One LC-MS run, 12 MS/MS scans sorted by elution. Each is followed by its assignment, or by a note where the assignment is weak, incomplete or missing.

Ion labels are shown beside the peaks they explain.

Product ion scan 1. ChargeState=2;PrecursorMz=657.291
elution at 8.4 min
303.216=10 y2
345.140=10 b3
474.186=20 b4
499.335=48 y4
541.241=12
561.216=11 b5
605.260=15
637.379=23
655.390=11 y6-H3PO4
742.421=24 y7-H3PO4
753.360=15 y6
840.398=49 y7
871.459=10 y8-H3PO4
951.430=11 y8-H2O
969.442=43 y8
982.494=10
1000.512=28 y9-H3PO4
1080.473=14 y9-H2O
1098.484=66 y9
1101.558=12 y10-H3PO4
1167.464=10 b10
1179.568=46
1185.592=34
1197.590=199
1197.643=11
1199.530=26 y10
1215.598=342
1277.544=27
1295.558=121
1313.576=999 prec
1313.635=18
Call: NTEESSS[Phospho]PVRK, likely; NTEESS[Phospho]SPVRK, unlikely
Taxon: Homo sapiens

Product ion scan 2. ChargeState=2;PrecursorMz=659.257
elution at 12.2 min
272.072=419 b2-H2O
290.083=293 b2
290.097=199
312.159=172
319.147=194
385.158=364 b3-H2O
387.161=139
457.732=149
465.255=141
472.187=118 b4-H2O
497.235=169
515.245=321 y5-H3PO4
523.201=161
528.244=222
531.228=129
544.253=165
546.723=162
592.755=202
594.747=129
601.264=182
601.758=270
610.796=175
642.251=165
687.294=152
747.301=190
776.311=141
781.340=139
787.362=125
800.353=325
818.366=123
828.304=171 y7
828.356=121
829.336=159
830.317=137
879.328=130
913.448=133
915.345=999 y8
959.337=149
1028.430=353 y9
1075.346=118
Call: EC[Carbamidomethyl]ISSQSS[Phospho]DPK, possible; EC[Carbamidomethyl]ISSQS[Phospho]SDPK, possible
Taxon: Homo sapiens

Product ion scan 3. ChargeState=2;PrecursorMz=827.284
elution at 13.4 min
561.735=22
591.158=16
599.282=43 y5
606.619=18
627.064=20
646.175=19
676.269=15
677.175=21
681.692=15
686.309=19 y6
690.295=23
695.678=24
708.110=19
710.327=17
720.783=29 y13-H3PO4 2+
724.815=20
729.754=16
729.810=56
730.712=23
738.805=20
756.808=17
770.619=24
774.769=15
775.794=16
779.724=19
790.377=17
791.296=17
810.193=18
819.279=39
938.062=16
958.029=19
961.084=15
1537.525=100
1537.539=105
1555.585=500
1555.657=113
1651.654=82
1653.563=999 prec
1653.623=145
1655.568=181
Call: DGY[Phospho]GGS[Phospho]RDSYSSSR, possible

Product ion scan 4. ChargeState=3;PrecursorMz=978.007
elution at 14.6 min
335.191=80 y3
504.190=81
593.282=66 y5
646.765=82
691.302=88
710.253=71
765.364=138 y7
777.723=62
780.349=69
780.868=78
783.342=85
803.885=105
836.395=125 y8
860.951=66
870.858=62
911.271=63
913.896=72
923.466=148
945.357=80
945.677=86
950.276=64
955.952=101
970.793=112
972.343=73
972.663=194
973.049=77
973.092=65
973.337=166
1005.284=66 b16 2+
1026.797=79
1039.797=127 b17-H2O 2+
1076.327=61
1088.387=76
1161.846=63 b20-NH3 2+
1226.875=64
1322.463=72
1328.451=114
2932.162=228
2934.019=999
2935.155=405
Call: NY[Phospho]AES[Phospho]DHSEDEDNDNNSATAEESTK, unlikely; NY[Phospho]AESDHS[Phospho]EDEDNDNNSATAEESTK, unlikely; NYAES[Phospho]DHS[Phospho]EDEDNDNNSATAEESTK, unlikely

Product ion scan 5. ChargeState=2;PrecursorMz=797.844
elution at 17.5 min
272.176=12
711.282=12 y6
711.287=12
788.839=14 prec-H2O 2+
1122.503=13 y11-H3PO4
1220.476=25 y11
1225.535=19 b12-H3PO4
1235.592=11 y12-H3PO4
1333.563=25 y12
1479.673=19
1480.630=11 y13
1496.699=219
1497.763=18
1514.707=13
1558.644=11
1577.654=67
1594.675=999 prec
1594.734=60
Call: NFIGNSNHGSQS[Phospho]PR, likely; NFIGNSNHGS[Phospho]QSPR, unlikely
Taxon: Homo sapiens

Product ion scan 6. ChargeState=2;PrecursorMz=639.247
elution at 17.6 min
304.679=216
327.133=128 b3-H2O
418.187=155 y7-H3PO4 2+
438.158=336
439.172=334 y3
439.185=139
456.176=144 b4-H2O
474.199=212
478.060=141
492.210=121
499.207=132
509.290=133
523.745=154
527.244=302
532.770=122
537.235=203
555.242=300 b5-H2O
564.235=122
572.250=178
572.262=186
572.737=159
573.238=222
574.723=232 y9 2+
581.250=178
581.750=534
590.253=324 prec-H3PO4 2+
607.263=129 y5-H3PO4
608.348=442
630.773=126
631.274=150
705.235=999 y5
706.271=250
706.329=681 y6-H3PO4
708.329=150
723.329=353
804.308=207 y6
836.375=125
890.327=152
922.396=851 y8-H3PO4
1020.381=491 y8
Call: EQSEVS[Phospho]VS[Phospho]PR, confident
Mods: phosphorylation on S6 and phosphorylation on S8
Chemical formula: C45H78N14O25P2
Bond coverage: 5 of 9
Taxon: Homo sapiens
Residues whose order the peaks leave open: S3-E4, S6-V7, S8-R10

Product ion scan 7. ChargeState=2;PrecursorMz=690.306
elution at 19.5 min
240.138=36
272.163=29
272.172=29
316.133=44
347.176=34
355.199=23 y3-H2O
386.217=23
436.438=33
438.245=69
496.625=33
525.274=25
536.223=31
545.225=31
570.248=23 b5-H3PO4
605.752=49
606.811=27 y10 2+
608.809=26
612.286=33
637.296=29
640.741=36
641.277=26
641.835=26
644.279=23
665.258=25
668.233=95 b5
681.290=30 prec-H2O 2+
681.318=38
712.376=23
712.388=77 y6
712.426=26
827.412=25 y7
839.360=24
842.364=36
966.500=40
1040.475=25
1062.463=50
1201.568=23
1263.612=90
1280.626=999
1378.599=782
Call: S[Phospho]EQKDPLEEPK, probable
Mods: phosphorylation on S1
Chemical formula: C55H91N14O25P
Bond coverage: 3 of 10
Taxon: Homo sapiens
Residues whose order the peaks leave open: E2-K4, P6-K11

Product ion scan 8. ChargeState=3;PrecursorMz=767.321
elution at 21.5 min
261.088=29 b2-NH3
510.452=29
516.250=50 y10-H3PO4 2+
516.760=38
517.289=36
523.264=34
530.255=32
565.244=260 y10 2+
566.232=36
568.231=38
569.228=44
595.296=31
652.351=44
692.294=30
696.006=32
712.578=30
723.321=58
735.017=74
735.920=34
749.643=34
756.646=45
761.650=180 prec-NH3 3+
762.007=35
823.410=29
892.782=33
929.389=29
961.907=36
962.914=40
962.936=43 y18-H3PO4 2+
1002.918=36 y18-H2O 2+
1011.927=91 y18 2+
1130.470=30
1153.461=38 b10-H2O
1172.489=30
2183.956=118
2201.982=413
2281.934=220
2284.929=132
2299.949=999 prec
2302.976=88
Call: YNTEGRVS[Phospho]PSPSQES[Phospho]LSSSK, unlikely; YNTEGRVS[Phospho]PSPSQESLS[Phospho]SSK, unlikely; YNTEGRVS[Phospho]PSPSQESLSS[Phospho]SK, unlikely; YNTEGRVS[Phospho]PSPSQESLSSS[Phospho]K, unlikely

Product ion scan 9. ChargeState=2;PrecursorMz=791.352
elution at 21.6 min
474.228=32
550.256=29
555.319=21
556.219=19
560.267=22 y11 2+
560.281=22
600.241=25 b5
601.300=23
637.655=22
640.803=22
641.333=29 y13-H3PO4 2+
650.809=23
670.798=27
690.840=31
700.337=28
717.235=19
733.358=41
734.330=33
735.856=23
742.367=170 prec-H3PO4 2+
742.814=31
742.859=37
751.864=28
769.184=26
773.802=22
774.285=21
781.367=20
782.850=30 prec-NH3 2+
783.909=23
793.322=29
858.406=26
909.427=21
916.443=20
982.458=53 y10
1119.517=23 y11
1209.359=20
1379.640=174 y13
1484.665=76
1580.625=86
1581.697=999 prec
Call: SDPYHATSGALS[Phospho]PAK, possible; SDPYHATS[Phospho]GALSPAK, unlikely; SDPYHAT[Phospho]SGALSPAK, unlikely

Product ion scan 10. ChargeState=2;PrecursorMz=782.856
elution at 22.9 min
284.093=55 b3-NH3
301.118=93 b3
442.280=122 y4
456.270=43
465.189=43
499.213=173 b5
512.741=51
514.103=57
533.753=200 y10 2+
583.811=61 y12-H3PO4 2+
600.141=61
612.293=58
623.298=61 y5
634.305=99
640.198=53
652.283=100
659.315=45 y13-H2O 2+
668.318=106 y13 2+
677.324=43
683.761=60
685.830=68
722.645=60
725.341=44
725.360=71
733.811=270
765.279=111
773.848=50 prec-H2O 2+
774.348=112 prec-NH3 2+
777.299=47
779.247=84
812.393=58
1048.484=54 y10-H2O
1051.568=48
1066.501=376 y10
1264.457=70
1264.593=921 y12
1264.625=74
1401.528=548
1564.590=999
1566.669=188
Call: NDAPTPGTSTT[Phospho]PGLR, likely

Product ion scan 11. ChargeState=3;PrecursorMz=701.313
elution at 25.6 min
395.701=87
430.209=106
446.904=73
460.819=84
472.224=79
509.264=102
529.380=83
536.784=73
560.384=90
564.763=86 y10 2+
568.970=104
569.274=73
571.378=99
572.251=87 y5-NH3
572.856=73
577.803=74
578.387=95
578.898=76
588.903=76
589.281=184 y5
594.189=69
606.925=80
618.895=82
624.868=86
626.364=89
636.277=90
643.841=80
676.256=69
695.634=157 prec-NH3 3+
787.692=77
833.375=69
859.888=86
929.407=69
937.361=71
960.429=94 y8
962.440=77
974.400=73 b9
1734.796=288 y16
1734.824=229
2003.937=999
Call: S[Phospho]SLPLDHGSPAQENPESEK, possible; SS[Phospho]LPLDHGSPAQENPESEK, unlikely; SSLPLDHGS[Phospho]PAQENPESEK, unlikely
Taxon: Homo sapiens

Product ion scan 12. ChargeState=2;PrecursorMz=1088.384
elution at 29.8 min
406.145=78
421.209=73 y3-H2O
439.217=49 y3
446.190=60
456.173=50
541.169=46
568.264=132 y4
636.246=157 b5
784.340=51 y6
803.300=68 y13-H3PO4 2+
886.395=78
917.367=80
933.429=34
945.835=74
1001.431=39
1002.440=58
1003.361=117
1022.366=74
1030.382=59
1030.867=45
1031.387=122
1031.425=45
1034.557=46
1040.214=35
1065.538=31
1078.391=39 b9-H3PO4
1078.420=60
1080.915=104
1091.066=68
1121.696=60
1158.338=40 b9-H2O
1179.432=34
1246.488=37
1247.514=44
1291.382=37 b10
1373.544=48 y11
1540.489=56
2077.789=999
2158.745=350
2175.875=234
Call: GDNWYS[Phospho]EDEDTDTEEYK, probable
Mods: phosphorylation on S6
Chemical formula: C88H119N20O43P
Bond coverage: 6 of 16
Taxon: Homo sapiens
Residues whose order the peaks leave open: G1-Y5, E7-D10, D12-T13, E15-K17

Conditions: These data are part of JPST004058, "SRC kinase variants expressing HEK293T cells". The sample was prepared from Homo sapiens. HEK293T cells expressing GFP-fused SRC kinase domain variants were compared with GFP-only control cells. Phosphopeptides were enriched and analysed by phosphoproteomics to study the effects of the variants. Experimental condition: strain: HEK293T; material: cell lysate; extract: TiO2 phosphopeptide enrichment; genotype: GFP only (control). Protease used: trypsin.